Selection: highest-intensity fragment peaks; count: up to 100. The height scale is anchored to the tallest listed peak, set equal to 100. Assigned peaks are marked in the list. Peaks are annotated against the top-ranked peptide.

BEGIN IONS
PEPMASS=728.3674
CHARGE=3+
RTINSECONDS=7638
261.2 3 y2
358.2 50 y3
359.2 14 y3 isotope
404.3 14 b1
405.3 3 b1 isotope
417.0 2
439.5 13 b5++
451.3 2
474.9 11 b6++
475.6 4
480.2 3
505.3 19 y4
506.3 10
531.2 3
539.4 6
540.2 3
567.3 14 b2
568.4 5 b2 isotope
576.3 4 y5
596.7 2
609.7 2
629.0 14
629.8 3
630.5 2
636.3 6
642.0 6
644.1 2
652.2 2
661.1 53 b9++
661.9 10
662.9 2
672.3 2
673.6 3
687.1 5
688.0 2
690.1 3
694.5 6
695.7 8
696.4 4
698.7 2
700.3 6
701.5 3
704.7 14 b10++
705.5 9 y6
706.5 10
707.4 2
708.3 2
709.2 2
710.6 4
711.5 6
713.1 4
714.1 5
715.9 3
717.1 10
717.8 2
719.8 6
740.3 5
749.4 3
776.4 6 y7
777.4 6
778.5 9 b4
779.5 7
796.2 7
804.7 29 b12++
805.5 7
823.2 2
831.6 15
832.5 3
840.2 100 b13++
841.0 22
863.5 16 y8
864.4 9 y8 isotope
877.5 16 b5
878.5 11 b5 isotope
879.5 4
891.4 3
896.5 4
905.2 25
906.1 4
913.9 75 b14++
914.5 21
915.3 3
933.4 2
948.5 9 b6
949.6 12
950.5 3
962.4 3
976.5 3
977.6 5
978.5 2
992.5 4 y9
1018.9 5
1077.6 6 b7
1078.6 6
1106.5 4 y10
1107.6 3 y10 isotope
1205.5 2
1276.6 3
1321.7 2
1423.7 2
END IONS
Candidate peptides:
1) [+304.2071]-VYPNVAENESAEAFPLE	99%
Formula: C92[13C]7H148N20[15N]2O33; Precursor error: +2.2 ppm; Matched intensity: 58%; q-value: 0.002; Taxon: Rattus norvegicus; Precursor neutral mass: 2182.080 Da; Termini: one end was not made by the enzyme

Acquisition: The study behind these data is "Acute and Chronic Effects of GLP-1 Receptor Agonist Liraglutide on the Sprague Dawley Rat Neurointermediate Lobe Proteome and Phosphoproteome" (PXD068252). The sample is from Rattus norvegicus. Proteolysis was carried out with trypsin. Fragmentation was carried out by CID, with Orbitrap Fusion Lumos as the instrument. Low-resolution MS/MS; allow 0.5 m/z on fragment masses.